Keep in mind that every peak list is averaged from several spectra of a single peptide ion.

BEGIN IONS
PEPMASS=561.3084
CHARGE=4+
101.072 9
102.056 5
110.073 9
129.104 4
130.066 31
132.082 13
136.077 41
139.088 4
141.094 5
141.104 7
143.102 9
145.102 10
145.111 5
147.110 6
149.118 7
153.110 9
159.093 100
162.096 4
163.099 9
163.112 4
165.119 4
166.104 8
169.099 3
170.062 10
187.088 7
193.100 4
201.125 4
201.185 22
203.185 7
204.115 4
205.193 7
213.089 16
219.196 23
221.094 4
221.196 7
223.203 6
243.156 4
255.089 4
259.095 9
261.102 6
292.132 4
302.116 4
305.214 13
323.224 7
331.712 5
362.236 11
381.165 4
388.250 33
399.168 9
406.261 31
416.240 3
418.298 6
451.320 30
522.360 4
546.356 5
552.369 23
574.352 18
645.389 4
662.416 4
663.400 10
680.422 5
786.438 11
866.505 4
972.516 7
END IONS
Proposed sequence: (itraq8)-TPAPDWLAGYWQTK(itraq8) (prob. 99%)
Chemical formula: C92[13C]14H156N24[15N]2O27; Theoretical neutral mass: 2241.2044 Da; Matched intensity: 52%; Backbone bonds with an ion: 8 of 13; Source protein: Uncharacterized lipoprotein YedD (yedD, P31063); Protein's organism: Escherichia coli; Residues whose order the peaks leave open: P2-A3, P4-D5, L7-Y10
Fragment annotation:
immonium Q 101.072
immonium Y 136.077
PA-CO internal 141.104
immonium W 159.093
PA internal 169.099
GY-CO internal 193.100
PD internal 213.089
GY internal 221.094
AGY internal 292.132
DW internal 302.116
tag ion 305.214
y3-H2O++ 331.712
PDW internal 399.168
b1 406.261
y1 451.320
a3 546.356
y2 552.369
b3 574.352
y3-H2O 662.416
y3-NH3 663.400
y3 680.422
b5 786.438
y4 866.505
b6 972.516

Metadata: Sample source (organism): Escherichia coli. How were the ions fragmented? By HCD.